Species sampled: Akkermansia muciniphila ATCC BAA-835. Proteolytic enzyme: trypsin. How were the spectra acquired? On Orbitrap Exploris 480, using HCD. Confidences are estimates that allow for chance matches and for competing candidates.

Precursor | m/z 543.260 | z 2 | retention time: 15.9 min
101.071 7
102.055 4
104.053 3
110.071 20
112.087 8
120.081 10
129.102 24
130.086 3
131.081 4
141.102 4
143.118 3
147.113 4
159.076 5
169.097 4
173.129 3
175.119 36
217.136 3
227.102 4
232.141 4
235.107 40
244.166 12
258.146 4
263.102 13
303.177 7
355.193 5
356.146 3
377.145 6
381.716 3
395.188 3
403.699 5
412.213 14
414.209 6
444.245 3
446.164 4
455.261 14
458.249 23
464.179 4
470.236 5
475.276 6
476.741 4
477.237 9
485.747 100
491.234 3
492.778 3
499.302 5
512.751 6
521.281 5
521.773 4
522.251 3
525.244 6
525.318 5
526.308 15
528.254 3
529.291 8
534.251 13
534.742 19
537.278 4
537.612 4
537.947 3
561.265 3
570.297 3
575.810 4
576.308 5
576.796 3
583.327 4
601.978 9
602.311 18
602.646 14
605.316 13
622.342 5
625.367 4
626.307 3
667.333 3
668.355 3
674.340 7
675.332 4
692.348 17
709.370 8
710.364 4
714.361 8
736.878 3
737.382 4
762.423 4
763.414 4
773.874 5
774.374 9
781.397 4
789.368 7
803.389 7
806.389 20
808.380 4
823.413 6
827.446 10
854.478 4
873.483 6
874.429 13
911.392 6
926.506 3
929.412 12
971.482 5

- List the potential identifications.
  1. DFNSFGSRR, 99%

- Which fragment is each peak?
  112.087 -> imm. R-17, 120.081 -> imm. F, 175.119 -> y1, 235.107 -> a2, 263.102 -> b2, 355.193 -> y6^2, 377.145 -> b3, 403.699 -> y7-17^2, 412.213 -> y7^2, 446.164 -> b4-18, 458.249 -> y4-17, 464.179 -> b4, 475.276 -> y4, 476.741 -> y8-18^2, 477.237 -> y8-17^2, 485.747 -> y8^2, 534.251 -> p-18^2, 534.742 -> p-17^2, 605.316 -> y5-17, 622.342 -> y5, 692.348 -> y6-17, 709.370 -> y6, 806.389 -> y7-17, 823.413 -> y7, 911.392 -> b8

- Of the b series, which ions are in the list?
  b2, b3, b4 and b8.